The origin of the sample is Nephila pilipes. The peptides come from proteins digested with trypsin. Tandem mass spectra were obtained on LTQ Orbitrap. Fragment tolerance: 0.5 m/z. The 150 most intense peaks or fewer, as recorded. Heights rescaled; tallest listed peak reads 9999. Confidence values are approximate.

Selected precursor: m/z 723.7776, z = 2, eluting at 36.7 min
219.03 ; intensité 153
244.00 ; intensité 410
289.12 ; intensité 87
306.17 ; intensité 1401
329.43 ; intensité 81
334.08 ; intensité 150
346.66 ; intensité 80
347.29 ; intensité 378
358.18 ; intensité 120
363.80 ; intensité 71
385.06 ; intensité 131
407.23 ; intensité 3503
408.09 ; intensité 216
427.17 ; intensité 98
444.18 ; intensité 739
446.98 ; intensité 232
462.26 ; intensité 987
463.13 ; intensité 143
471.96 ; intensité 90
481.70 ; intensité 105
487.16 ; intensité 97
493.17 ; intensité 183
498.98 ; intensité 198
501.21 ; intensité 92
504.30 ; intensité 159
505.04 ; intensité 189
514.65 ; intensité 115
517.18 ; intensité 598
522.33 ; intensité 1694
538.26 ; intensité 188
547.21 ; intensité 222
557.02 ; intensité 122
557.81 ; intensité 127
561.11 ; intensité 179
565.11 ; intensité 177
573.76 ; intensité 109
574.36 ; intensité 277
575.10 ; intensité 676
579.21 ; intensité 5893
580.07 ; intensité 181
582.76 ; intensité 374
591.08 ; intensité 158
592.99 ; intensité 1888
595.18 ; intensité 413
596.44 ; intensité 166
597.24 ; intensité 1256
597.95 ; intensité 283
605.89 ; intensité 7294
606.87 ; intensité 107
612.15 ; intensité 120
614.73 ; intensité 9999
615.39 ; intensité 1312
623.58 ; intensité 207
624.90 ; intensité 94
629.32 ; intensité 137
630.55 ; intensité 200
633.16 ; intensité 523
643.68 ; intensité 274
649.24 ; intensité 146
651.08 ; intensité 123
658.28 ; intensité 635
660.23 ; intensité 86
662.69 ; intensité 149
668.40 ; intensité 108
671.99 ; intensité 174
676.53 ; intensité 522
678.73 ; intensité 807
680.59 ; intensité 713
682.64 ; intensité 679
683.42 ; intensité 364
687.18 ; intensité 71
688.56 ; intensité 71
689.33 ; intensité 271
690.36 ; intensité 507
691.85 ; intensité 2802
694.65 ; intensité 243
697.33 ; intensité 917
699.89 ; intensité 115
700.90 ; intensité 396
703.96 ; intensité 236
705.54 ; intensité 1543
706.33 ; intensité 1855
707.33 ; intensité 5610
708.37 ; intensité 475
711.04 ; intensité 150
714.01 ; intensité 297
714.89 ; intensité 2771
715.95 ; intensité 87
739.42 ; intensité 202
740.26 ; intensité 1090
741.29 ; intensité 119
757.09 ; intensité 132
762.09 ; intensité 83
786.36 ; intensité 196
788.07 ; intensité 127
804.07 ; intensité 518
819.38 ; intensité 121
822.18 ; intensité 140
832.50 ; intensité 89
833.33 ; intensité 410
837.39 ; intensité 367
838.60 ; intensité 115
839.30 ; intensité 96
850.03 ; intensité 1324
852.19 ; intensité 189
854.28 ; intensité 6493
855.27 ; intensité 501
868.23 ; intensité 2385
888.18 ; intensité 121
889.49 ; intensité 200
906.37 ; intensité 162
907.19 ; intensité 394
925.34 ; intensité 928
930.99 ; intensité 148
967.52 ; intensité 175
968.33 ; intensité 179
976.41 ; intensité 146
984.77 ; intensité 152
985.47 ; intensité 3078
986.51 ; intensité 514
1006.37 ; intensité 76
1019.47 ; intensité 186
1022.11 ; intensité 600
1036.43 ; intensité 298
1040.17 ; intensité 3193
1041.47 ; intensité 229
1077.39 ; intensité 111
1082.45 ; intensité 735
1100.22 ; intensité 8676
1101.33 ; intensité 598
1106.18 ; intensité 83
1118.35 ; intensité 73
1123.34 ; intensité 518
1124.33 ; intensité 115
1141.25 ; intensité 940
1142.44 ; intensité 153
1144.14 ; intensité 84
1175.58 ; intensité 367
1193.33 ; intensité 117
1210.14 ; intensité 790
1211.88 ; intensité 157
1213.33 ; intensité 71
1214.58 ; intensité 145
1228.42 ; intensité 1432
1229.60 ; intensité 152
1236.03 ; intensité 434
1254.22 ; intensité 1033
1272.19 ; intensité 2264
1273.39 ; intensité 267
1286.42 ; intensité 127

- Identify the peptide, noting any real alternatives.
  SMQDMM[Oxidation]QGDTMR - almost certain

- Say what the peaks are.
  306.17	y2
347.29	b3
407.23	y3
408.09	y3 M+1
444.18	b4-18
462.26	b4
463.13	b4 M+1
522.33	y4
575.10	b5-18
579.21	y5
580.07	y5 M+1
592.99	b5
605.89	y10-18^2
614.73	y10^2
689.33	y6-18
690.36	y6-17
707.33	y6
708.37	y6 M+1
714.89	parent-18^2
740.26	b6
741.29	b6 M+1
837.39	y7-17
854.28	y7
855.27	y7 M+1
868.23	b7
907.19	b8-18
925.34	b8
985.47	y8
986.51	y8 M+1
1040.17	b9
1082.45	y9-18
1100.22	y9
1101.33	y9 M+1
1123.34	b10-18
1141.25	b10
1142.44	b10 M+1
1228.42	y10
1229.60	y10 M+1
1254.22	b11-18
1272.19	b11